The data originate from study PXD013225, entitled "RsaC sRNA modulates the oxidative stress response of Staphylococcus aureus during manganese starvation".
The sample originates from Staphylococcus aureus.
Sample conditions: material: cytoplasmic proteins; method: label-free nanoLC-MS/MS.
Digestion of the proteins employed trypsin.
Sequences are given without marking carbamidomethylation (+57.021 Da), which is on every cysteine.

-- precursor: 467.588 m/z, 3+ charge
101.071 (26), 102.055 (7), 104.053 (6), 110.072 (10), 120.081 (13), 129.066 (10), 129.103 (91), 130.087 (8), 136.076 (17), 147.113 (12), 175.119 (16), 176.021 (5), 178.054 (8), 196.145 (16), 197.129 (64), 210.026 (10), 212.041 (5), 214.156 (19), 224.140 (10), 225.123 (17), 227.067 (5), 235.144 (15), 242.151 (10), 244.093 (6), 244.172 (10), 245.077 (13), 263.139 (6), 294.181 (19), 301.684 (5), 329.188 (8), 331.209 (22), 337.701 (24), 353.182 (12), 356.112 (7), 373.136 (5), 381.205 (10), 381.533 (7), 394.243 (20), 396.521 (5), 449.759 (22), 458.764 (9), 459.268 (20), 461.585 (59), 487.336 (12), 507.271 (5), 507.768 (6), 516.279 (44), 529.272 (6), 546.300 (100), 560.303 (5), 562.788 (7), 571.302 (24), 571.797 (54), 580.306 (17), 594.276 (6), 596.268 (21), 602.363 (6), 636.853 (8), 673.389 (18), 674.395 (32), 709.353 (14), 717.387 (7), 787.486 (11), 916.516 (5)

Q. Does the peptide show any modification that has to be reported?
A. None.

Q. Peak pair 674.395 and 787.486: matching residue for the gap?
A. For a gap of 113.091, the match is leucine or isoleucine (L/I), with residue mass 113.084.

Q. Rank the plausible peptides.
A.
1) QLQDELKSQGVR (0.99)

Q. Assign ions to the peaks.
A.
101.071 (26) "a1", 102.055 (7) "imm. E", 104.053 (6) "none", 110.072 (10) "none", 120.081 (13) "none", 129.066 (10) "none", 129.103 (91) "none", 130.087 (8) "none", 136.076 (17) "none", 147.113 (12) "none", 175.119 (16) "y1", 176.021 (5) "none", 178.054 (8) "none", 196.145 (16) "none", 197.129 (64) "none", 210.026 (10) "none", 212.041 (5) "none", 214.156 (19) "a2", 224.140 (10) "b2-H2O", 225.123 (17) "b2-NH3", 227.067 (5) "internal DE-H2O", 235.144 (15) "none", 242.151 (10) "b2", 244.093 (6) "internal QD", 244.172 (10) "none", 245.077 (13) "internal DE", 263.139 (6) "none", 294.181 (19) "none", 301.684 (5) "none", 329.188 (8) "y6-NH3²⁺", 331.209 (22) "y3", 337.701 (24) "y6²⁺", 353.182 (12) "b3-NH3", 356.112 (7) "none", 373.136 (5) "internal QDE", 381.205 (10) "none", 381.533 (7) "none", 394.243 (20) "y7²⁺", 396.521 (5) "none", 449.759 (22) "y8-H2O²⁺", 458.764 (9) "y8²⁺", 459.268 (20) "y4", 461.585 (59) "parent-H2O³⁺", 487.336 (12) "none", 507.271 (5) "y9-H2O²⁺", 507.768 (6) "y9-NH3²⁺", 516.279 (44) "y9²⁺", 529.272 (6) "y5-NH3", 546.300 (100) "y5", 560.303 (5) "none", 562.788 (7) "none", 571.302 (24) "y10-H2O²⁺", 571.797 (54) "y10-NH3²⁺", 580.306 (17) "y10²⁺", 594.276 (6) "none", 596.268 (21) "b5-H2O", 602.363 (6) "none", 636.853 (8) "y11²⁺", 673.389 (18) "none", 674.395 (32) "y6", 709.353 (14) "b6-H2O", 717.387 (7) "none", 787.486 (11) "y7", 916.516 (5) "y8"

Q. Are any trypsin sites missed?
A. Number missed: 1, directly after K7.

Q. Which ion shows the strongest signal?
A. m/z 546.300 is y5: the last 5 residues (SQGVR), charge 1+.

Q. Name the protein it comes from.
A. Threonine--tRNA ligase (thrS, P67584), residues 564 to 575.